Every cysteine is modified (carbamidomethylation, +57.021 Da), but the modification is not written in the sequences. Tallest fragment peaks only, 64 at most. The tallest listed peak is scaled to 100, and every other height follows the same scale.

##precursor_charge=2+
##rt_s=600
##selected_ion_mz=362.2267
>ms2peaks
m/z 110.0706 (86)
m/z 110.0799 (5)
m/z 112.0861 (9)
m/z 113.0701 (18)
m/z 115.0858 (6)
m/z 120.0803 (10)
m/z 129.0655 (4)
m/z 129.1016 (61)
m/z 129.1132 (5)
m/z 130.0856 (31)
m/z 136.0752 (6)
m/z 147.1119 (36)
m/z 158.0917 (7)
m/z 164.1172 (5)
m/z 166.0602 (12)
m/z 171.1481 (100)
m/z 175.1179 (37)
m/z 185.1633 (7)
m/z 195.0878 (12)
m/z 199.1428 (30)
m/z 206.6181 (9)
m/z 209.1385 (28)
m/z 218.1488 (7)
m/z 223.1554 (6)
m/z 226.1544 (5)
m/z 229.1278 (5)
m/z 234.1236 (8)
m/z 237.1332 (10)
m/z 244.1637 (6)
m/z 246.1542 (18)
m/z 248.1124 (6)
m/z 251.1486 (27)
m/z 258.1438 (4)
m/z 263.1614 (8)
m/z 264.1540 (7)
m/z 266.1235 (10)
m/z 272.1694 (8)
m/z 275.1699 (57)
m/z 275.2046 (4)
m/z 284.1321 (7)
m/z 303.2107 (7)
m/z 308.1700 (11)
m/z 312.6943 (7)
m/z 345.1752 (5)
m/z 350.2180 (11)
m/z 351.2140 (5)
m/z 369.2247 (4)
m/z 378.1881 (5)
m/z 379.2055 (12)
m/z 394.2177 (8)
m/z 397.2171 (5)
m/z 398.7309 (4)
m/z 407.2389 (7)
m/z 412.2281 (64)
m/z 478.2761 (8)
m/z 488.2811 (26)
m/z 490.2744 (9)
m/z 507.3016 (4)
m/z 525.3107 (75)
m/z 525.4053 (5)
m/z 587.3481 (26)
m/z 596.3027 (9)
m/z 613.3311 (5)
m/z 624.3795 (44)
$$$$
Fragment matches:
y1+	147.1119
y2+	218.1488
y3+	275.1699
y4+	412.2281
y4++	206.6181
y5+	525.3107
y5++	263.1614
y6+	624.3795
y6++	312.6943
b2+	199.1428
y1-H2O+	129.1016
y1-NH3+	130.0856
y3-NH3+	258.1438
y4-H2O+	394.2177
a2+	171.1481
internal-GA	129.0655
internal-HG	195.0878
internal-IH-CO	223.1554
internal-IH	251.1486
internal-HGA	266.1235
internal-IHG	308.1700
internal-VIH	350.2180
internal-IHGA	379.2055
internal-VIHG	407.2389
immonium H	110.0706
Matches:
  VVIHGAK: 0.99
Modified residues: none | Cleavages seen: 6 of 6 | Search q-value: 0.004

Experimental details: For digestion, trypsin was used. Spectra were acquired by HCD fragmentation; the instrument was Orbitrap Exploris 480.